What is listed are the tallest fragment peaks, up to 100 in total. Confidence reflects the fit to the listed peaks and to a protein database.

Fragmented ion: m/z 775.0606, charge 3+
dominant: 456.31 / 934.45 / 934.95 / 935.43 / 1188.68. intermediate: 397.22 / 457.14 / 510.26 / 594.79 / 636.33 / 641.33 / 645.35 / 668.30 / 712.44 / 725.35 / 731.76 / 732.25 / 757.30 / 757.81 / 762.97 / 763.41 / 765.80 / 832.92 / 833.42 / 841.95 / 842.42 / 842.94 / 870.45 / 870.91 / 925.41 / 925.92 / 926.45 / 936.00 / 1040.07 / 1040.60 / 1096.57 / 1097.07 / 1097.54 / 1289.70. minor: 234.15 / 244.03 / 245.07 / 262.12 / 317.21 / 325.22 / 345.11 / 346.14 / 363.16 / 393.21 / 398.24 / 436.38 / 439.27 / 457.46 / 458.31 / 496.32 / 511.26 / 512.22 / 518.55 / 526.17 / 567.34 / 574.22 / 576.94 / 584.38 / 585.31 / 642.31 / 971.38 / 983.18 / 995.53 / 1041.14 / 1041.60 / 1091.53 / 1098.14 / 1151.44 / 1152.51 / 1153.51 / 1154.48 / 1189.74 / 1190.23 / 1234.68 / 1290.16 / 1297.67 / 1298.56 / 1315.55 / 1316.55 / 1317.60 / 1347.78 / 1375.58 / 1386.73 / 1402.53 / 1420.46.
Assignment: GTLEGHNGWVTSLATSAGQPNLL (99%)
Elemental formula: C101H159N29O34; Mass error: -0.2 ppm; Share of listed intensity explained: 35%; Bond coverage: 10 of 22; Protein match: Small ribosomal subunit protein RACK1 (ASC1, P38011); Precursor neutral mass: 2322.160 Da; Termini: one end was not made by the enzyme; Residues the ladder does not order: G1-T11, S12-L13, A14-T15
Peaks accounted for:
245.07,y2
456.31,y4
584.38,y5
641.33,y6
712.44,y7
971.38,y10
1152.51,b11
576.94,b11(2+)
762.97,b15(2+)
841.95,b17(2+)
870.91,b18(2+)
934.95,b19(2+)
983.18,b20(2+)
1040.07,b21(2+)
1096.57,b22(2+)
439.27,y4-NH3
832.92,b17-H2O(2+)
668.30,b13-NH3(2+) or b13-H2O(2+)
925.92,b19-H2O(2+) or b19-NH3(2+)
457.14,y4 13C
585.31,y5 13C
642.31,y6 13C
1153.51,b11 13C

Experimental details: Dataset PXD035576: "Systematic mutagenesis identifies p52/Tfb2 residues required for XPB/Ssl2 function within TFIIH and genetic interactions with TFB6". The analysed material came from Saccharomyces cerevisiae. Sample details: material: Rad3-protein A immunoprecipitate (TFIIH) from whole-cell extract; medium: CSM minus leucine; extract: IgG pull-down, TEV elution, trypsin digest. Digestion enzyme: trypsin. Instrument: Orbitrap Eclipse. Fragment m/z values are accurate only to about 0.5.